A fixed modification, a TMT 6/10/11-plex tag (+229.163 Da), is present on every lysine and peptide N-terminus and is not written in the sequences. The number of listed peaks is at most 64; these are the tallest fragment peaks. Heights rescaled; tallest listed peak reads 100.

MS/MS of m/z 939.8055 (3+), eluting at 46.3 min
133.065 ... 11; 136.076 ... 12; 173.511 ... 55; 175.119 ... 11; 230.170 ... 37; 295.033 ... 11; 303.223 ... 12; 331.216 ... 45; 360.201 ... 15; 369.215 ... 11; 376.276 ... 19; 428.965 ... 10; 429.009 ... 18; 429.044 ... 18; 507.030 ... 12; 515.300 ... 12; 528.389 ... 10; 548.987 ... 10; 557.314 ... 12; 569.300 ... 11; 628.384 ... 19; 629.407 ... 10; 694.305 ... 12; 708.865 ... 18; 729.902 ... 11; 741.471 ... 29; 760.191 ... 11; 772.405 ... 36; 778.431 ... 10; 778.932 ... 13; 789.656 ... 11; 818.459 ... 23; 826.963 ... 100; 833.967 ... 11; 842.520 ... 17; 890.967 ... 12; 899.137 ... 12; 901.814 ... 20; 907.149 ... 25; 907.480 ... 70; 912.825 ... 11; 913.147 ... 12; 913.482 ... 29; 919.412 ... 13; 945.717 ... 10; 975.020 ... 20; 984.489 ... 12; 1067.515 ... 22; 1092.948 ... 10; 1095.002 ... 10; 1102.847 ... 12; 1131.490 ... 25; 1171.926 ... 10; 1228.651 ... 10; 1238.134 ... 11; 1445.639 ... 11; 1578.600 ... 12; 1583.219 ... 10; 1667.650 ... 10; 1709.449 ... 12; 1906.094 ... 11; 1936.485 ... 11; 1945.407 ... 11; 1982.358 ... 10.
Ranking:
* TPESQPDT[+79.9663]PPGTPLVSQDEKR	highly likely, 90%
Modified residues: phosphorylation on T8 | Molecular formula: C112[13C]8H196N29[15N]2O44P | Calculated mass: 2816.3999 Da | Precursor error: -1.9 ppm | Intensity explained: 40% | Cleavages seen: 8 of 20 | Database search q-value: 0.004 | Species: Homo sapiens | Observed mass: 2816.395 Da
Matched peaks: 175.119: y1 | 230.170: cleaved tag | 303.223: a1 | 331.216: b1 | 369.215: int GTPL | 557.314: b3 | 729.902: y11++ | 772.405: b5 | 778.431: y12++ | 778.932: y12++ 13C | 818.459: y13-NH3++ | 826.963: y13++ | 907.149: prec-H3PO4+++ | 907.480: prec-H3PO4+++ 13C | 984.489: b7 | 1067.515: b8-H3PO4

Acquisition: Material from Homo sapiens was analysed. SDS lysis of frozen tumour tissue, pooling per subgroup, trypsin digestion, TMT 4-plex labelling, basic pH RP fractionation into 12 fractions, TiO2 phosphopeptide enrichment; nanoLC-MS/MS on Orbitrap Fusion/Velos, HCD, data-dependent. Sample conditions: material: pituitary tumour tissue; clinical group: non-functioning pituitary tumour; extract: TiO2 phosphopeptide enrichment; tmt channels: non-invasive/non-recurrent (126), invasive (127, 129), recurrent (130); fraction: bRPLC fraction 7. The sample was digested using trypsin. MS/MS fragmentation: HCD.